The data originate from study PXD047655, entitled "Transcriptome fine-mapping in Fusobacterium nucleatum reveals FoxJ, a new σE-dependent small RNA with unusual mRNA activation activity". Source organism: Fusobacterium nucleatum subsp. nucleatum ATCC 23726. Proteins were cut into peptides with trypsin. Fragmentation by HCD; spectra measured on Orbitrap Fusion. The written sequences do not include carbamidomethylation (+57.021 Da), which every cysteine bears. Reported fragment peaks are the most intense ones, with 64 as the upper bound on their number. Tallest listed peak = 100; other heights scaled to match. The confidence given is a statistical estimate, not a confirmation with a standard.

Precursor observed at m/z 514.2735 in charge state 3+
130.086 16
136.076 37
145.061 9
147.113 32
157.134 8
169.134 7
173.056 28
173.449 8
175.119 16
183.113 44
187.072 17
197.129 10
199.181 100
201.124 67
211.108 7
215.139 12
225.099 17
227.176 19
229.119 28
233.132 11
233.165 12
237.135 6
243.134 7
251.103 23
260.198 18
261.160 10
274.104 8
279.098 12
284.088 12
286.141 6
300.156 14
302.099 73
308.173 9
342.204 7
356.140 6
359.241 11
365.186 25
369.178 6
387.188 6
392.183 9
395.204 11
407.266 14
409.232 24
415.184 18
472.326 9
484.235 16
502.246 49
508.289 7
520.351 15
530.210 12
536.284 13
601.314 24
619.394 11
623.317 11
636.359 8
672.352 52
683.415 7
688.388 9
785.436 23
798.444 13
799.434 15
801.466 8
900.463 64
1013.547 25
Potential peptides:
1) LLDGEIDIAVHSMK: 99%
Error: +1.3 ppm | Matched intensity: 49% | Source protein: Porphobilinogen deaminase (hemC, Q8RFP5) | Protein's organism: Fusobacterium nucleatum | Order not shown by the fragments: G4-E5, S12-M13
Peaks accounted for:
m/z 199.181: a2
m/z 302.099: internal DGE
m/z 900.463: y8
m/z 672.352: y6
m/z 502.246: y4
m/z 147.113: y1
m/z 365.186: y3
m/z 1013.547: y9
m/z 601.314: y5
m/z 785.436: y7
m/z 227.176: b2
m/z 415.184: internal LDGE
m/z 484.235: y4-H2O
m/z 130.086: y1-NH3
m/z 300.156: internal GEI
m/z 284.088: internal DGE-H2O
m/z 395.204: internal AVHS
m/z 308.173: internal AVH
m/z 342.204: b3
m/z 286.141: internal LDG
m/z 356.140: internal HSM